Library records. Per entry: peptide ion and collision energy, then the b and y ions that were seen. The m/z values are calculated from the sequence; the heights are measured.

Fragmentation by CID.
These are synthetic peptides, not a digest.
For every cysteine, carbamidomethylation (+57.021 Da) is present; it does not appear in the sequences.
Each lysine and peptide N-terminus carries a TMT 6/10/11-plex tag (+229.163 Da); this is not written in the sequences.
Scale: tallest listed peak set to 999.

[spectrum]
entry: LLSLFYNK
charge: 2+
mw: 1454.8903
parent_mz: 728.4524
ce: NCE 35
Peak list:
[343.254,569](b1)  [376.276,180](y1)  [456.338,509](b2)  [457.271,60](y5++)
[490.319,360](y2)  [543.370,529](b3)  [653.382,719](y3)  [656.454,539](b4)
[800.450,959](y4)  [803.523,549](b5)  [913.534,470](y5)  [966.586,300](b6)
[1000.567,999](y6)  [1080.629,160](b7)  [1113.651,899](y7)

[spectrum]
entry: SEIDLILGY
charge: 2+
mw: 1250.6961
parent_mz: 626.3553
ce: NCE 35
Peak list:
[182.081,33](y1)  [239.103,115](y2)  [352.187,393](y3)  [446.245,49](b2)
[465.271,66](y4)  [559.329,33](b3)  [578.355,16](y5)  [674.356,16](b4)
[787.440,213](b5)  [900.524,999](b6)  [1013.608,229](b7)  [1070.630,66](b8)

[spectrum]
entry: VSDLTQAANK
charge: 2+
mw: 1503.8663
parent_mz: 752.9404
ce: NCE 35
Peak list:
[329.239,140](b1)  [376.276,170](y1)  [416.271,70](b2)  [490.319,190](y2)
[531.298,999](b3)  [561.356,250](y3)  [588.825,20](y9++)  [632.393,230](y4)
[644.382,210](b4)  [745.429,100](b5)  [760.451,80](y5)  [861.499,250](y6)
[873.488,190](b6)  [944.525,200](b7)  [974.583,749](y7)  [1015.562,160](b8)
[1089.610,90](y8)  [1129.605,120](b9)  [1176.642,320](y9)

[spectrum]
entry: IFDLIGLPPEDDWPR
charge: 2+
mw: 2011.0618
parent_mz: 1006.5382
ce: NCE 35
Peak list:
[343.254,60](b1)  [458.251,450](y3)  [490.323,60](b2)  [573.278,210](y4)
[605.350,679](b3)  [688.305,80](y5)  [718.434,370](b4)  [817.348,20](y6)
[831.518,460](b5)  [888.539,999](b6)  [914.400,60](y7)  [1011.453,100](y8)
[1098.676,20](b8)  [1124.537,90](y9)  [1181.559,410](y10)  [1294.643,150](y11)
[1324.771,20](b10)  [1407.727,330](y12)  [1439.798,70](b11)  [1522.754,50](y13)
[1554.825,140](b12)  [1669.822,90](y14)  [1740.905,20](b13)

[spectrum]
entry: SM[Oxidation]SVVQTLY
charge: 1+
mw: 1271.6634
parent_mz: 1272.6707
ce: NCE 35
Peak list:
[464.238,30](b2)  [551.270,60](b3)  [650.338,260](b4)  [749.406,390](b5)
[877.465,480](b6)  [978.513,589](b7)  [1091.597,999](b8)

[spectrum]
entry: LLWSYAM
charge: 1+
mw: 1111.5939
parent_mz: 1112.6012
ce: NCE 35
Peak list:
[343.254,160](b1)  [456.338,340](b2)  [642.418,450](b3)  [729.450,450](b4)
[770.354,20](y6)  [892.513,689](b5)  [963.550,999](b6)

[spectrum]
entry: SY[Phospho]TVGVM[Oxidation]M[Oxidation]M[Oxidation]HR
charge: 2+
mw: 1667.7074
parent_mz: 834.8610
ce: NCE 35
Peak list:
[312.178,20](y2)  [317.202,20](b1)  [377.146,20](y5++)  [455.191,10](y7++)
[459.213,20](y3)  [504.725,20](y8++)  [560.232,30](b2)  [606.249,50](y4)
[661.280,60](b3)  [747.805,40](b10++)  [753.284,130](y5)  [760.348,130](b4)
[817.369,999](b5)  [852.352,10](y6)  [909.374,100](y7)  [916.438,150](b6)
[1008.442,40](y8)  [1063.473,30](b7)  [1109.490,30](y9)  [1210.509,20](b8)
[1352.520,10](y10)  [1357.544,10](b9)  [1494.603,60](b10)

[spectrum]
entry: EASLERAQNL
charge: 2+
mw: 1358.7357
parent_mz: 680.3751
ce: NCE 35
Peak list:
[301.174,40](y5++)  [359.213,130](b1)  [374.203,20](y3)  [430.250,60](b2)
[458.258,140](b6++)  [465.754,20](y8++)  [493.777,60](b7++)  [517.282,80](b3)
[557.806,140](b8++)  [601.342,190](y5)  [614.828,999](b9++)  [630.366,120](b4)
[730.384,40](y6)  [759.409,180](b5)  [843.468,60](y7)  [915.510,50](b6)
[930.500,100](y8)  [986.547,80](b7)  [1001.537,190](y9)  [1114.605,20](b8)